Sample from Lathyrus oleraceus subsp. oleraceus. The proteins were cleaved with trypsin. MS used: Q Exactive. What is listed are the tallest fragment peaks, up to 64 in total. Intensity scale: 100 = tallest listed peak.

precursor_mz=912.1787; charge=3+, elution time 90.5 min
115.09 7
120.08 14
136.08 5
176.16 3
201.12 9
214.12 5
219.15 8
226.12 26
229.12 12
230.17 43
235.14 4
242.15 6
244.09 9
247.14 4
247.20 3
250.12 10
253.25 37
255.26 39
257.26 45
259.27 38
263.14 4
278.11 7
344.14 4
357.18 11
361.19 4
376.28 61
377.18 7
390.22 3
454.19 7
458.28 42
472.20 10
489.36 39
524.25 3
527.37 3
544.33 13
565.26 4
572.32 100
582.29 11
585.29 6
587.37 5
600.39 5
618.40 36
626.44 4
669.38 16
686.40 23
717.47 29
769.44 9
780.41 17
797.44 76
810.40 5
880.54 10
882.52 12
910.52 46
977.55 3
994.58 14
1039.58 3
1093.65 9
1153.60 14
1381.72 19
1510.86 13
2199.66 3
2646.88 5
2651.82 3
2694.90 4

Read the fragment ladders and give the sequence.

For the precursor at m/z 912.1787 in charge state 3+, the neutral mass is 2733.514 Da.

The y ladder begins at 19.018 (water plus a proton) and is read from the C-terminus:
y1 376.28: +357.26 = K(+229.16)
y2 489.36: +113.08 = L/I
y3 618.40: +129.04 = E
y4 717.47: +99.07 = V
y5 880.54: +163.07 = Y
y6 994.58: +114.04 = N
y7 1093.65: +99.07 = V
What is left from the last y ion to MH+: 1640.87 = residues not identified by this step

b ladder, starting at 1.007 for a proton, read from the N-terminus:
b(n) 458.28: +457.27 = perhaps D + L/I, or E + V, or M + P, after taking off the terminal +229.16 (order unknown)
b(n) 572.32: +114.04 = N
b(n) 669.38: +97.06 = P
b(n) 797.44: +128.06 = Q
b(n) 910.52: +113.08 = L/I
b(n) 1153.60: +243.08 = perhaps D + Q, or E + N (order unknown)
b(n) 1381.72: +228.12 = perhaps D + L/I, or E + V (order unknown)

From b 1381.72, y 1093.65 and the neutral mass: 260.16 = perhaps F + L/I (order unknown)

Result: <gap 457.27>NPQL<gap 243.08><gap 228.12><gap 260.16>VNYVELK[+229.1629], incomplete where a mass is shown. Leu and Ile weigh the same, so both are written L.

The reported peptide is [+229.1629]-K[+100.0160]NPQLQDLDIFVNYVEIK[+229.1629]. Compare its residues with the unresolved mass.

[+229.1629]-K[+100.0160] weighs 457.274, for the gap of 457.27.
QD weighs 243.086, for the gap of 243.08.
LD weighs 228.111, for the gap of 228.12.
IF weighs 260.152, for the gap of 260.16.
Total: 2733.499 Da calculated, 2733.514 Da from the precursor.

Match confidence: strong, 90%
What each peak is:
  120.08 imm F
  136.08 imm Y
  201.12 internal-DL-CO
  214.12 internal-VN
  219.15 internal-FV-CO
  226.12 internal-PQ
  229.12 internal-DL
  230.17 whole tag
  235.14 internal-YV-CO
  242.15 internal-QL
  244.09 internal-QD
  247.14 internal-FV
  250.12 internal-NY-CO
  263.14 internal-YV
  278.11 internal-NY
  344.14 internal-DLD
  357.18 internal-LQD
  361.19 internal-FVN
  376.28 y1
  377.18 internal-VNY
  390.22 b4-H2O++
  458.28 b1
  472.20 internal-QDLD
  489.36 y2
  524.25 internal-FVNY
  544.33 a2
  572.32 b2
  582.29 internal-PQLQD
  600.39 y3-H2O
  618.40 y3
  669.38 b3
  717.47 y4
  769.44 a4
  780.41 b4-NH3
  797.44 b4
  880.54 y5
  882.52 a5
  910.52 b5
  977.55 y6-NH3
  994.58 y6
  1093.65 y7
  1153.60 b7
  1381.72 b9